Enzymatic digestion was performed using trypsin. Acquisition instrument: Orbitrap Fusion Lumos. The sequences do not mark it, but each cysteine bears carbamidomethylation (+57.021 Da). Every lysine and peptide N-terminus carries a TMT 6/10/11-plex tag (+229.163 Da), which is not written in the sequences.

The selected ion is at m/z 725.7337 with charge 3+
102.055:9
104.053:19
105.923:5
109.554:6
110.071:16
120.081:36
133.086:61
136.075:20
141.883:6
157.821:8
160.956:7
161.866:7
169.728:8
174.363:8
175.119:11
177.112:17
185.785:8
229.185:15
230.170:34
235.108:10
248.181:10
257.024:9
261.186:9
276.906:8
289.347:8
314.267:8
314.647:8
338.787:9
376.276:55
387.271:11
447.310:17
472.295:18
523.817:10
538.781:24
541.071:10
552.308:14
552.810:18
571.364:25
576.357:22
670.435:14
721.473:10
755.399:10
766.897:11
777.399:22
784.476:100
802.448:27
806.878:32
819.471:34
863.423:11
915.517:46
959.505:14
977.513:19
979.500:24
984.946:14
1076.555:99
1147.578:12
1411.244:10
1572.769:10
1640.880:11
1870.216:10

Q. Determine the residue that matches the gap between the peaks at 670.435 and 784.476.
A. Gap of 114.041 observed, consistent with residue mass 114.043 for asparagine (N).

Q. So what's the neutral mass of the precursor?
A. M = (m/z − 1.00728) × 3 = 2174.179 Da.

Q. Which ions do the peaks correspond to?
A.
mz,ion
175.12,y1
387.27,y3
819.47,y7
979.50,y8
1076.56,y9
538.78,y9++
472.30,b2
571.36,b3
670.44,b4
784.48,b5
915.52,b6
802.45,y7-NH3
102.06,imm E
104.05,imm M
120.08,imm F
230.17,whole tag

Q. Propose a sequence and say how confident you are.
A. IEVVNMLAPCAVFDIVR (prob. 99%)

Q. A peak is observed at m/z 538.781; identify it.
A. You are looking at y9++ at m/z 538.781, which corresponds to the last 9 residues (PCAVFDIVR), charge 2+.

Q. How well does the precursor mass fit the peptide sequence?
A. Calculated m/z: 725.7338; error: -0.1 ppm.

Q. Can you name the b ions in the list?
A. b2, b3, b4, b5 and b6.

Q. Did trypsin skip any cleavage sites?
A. Missed cleavages: none.